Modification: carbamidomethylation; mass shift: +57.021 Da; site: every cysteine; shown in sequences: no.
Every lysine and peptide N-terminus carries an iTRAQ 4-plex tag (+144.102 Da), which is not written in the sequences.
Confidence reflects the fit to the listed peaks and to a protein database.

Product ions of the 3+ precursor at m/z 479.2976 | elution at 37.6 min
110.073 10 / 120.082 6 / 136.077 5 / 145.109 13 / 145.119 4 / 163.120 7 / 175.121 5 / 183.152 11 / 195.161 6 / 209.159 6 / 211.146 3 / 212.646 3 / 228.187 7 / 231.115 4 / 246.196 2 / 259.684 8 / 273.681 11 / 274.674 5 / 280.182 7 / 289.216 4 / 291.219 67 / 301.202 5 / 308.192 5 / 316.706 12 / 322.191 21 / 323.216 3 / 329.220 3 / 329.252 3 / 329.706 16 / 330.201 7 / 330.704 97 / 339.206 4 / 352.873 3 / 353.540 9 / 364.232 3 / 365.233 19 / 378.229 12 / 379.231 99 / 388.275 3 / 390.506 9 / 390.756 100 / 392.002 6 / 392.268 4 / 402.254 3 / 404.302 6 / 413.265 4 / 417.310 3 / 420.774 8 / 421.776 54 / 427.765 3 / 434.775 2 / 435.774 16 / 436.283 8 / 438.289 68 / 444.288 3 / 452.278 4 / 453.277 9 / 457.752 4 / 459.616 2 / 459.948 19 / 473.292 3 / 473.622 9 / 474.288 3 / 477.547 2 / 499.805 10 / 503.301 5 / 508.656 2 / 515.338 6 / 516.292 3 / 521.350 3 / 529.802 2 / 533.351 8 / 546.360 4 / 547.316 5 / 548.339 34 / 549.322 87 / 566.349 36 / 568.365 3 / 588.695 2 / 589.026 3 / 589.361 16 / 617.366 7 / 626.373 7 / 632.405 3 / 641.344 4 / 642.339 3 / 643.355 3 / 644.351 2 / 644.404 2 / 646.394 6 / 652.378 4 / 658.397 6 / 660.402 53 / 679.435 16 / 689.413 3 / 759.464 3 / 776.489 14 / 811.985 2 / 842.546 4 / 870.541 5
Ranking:
1. KENPLQFK - 0.90
Modified residues: only the fixed ones
Chemical formula: C58[13C]9H110N15[15N]3O16
Monoisotopic mass: 1434.8560 Da
Explained intensity: 56%
Backbone bonds with an ion: 7 of 7
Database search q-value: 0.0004
Measured neutral mass: 1434.871 Da
Assignments: imm F at 120.082 | internal PL-CO at 183.152 | b1 2+ at 209.159 | internal PL at 211.146 | b2 2+ at 273.681 | y1 at 291.219 | b3-NH3 2+ at 322.191 | b3 2+ at 330.704 | internal PLQ at 339.206 | b4 2+ at 379.231 | b1 at 417.310 | b5 2+ at 435.774 | y2 at 438.289 | p-H2O 3+ at 473.292 | p-NH3 3+ at 473.622 | b6 2+ at 499.805 | b2 at 546.360 | y3-H2O at 548.339 | y3-NH3 at 549.322 | y3 at 566.349 | a3 at 632.405 | b3 at 660.402 | y4 at 679.435 | y5-NH3 at 759.464 | y5 at 776.489 | a5 at 842.546 | b5 at 870.541

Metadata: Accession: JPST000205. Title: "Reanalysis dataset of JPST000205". The sample analysed here came from Homo sapiens. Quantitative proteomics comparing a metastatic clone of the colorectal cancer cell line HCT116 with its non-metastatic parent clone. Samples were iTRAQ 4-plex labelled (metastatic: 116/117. Conditions of this sample: strain: HCT116; material: cells; health: colorectal cancer; itraq mix: metastatic clone (116, 117) vs non-metastatic parent clone (114, 115). The proteins underwent trypsin digestion. Note that the instrument was LTQ Orbitrap Velos.